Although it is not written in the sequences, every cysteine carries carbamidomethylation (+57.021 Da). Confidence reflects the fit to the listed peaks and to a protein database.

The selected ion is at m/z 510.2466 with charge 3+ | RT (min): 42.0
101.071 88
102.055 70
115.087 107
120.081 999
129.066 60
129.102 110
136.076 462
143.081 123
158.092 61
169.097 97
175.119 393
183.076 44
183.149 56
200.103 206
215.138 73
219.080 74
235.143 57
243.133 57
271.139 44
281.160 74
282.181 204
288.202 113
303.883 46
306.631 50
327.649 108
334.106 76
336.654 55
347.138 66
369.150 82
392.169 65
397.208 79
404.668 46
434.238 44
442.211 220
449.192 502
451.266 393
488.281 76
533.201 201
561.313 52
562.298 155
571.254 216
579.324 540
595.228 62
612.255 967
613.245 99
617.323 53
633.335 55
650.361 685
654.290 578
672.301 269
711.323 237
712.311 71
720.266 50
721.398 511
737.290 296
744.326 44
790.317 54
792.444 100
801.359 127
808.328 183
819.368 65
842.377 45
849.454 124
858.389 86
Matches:
1. AQM[Oxidation]ADFGAAAQYLR | almost certain
Formula: C66H101N19O21S; Monoisotopic mass: 1527.7140 Da; Mass error: +2.6 ppm; Intensity explained: 55%; Backbone bonds with an ion: 11 of 13; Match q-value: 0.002; Residues the ladder does not order: A1-Q2, A4-D5
Peak labels:
101.071 88 immonium Q
102.055 70 unknown
115.087 107 internal AA-CO
120.081 999 immonium F
129.066 60 internal GA
129.102 110 unknown
136.076 462 immonium Y
143.081 123 internal AA
158.092 61 y1-NH3+
169.097 97 unknown
175.119 393 y1+
183.076 44 b2-NH3+
183.149 56 unknown
200.103 206 b2+
215.138 73 unknown
219.080 74 internal M[Oxidation]A
235.143 57 unknown
243.133 57 unknown
271.139 44 internal AAQ
281.160 74 unknown
282.181 204 unknown
288.202 113 y2+
303.883 46 unknown
306.631 50 unknown
327.649 108 unknown
334.106 76 internal M[Oxidation]AD
336.654 55 unknown
347.138 66 b3+
369.150 82 unknown
392.169 65 unknown
397.208 79 unknown
404.668 46 unknown
434.238 44 y3-NH3+
442.211 220 unknown
449.192 502 unknown
451.266 393 y3+
488.281 76 unknown
533.201 201 b5+
561.313 52 y4-H2O+
562.298 155 y4-NH3+
571.254 216 unknown
579.324 540 y4+
595.228 62 unknown
612.255 967 unknown
613.245 99 unknown
617.323 53 unknown
633.335 55 y5-NH3+
650.361 685 y5+
654.290 578 unknown
672.301 269 unknown
711.323 237 unknown
712.311 71 unknown
720.266 50 b7-NH3+
721.398 511 y6+
737.290 296 b7+
744.326 44 b8-CH4SO+
790.317 54 b8-H2O+
792.444 100 unknown
801.359 127 unknown
808.328 183 b8+
819.368 65 unknown
842.377 45 unknown
849.454 124 y8+
858.389 86 unknown

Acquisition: The sample was prepared from Homo sapiens. Sample details: material: right atrium biopsy; clinical group: mitral valve regurgitation; fraction: 7. The enzyme used for digestion was trypsin. Spectra were recorded on Q Exactive using HCD fragmentation.